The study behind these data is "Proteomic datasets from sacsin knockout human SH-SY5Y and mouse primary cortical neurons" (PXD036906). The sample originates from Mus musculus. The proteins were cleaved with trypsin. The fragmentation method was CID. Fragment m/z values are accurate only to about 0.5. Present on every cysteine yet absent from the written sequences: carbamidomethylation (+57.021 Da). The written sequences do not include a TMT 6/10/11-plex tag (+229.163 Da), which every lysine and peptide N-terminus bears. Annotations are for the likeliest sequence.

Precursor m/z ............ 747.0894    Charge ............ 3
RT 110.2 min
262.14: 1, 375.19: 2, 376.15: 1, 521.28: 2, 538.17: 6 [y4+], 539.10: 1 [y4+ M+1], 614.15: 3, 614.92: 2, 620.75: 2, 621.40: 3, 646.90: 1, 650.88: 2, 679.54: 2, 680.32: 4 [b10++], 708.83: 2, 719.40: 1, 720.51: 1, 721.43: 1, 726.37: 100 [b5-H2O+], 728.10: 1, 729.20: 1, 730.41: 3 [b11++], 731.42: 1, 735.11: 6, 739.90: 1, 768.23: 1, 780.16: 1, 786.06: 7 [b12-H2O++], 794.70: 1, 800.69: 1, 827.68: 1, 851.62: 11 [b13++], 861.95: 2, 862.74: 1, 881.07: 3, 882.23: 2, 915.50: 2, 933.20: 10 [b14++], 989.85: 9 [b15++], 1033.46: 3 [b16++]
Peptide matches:
1) TQATLLTTWLTELYLSR	0.90
Mods: only the fixed ones | Monoisotopic mass: 2238.2463 Da | Precursor error: +0.0 ppm | Matched intensity: 75% | Backbone bonds with an ion: 6 of 16 | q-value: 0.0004 | Source protein: Vacuolar protein sorting-associated protein 18 homolog (Vps18, Q8R307) | Organism: Mus musculus | Precursor neutral mass: 2238.246 Da | Order taken from the database: T1-L10, E12-L13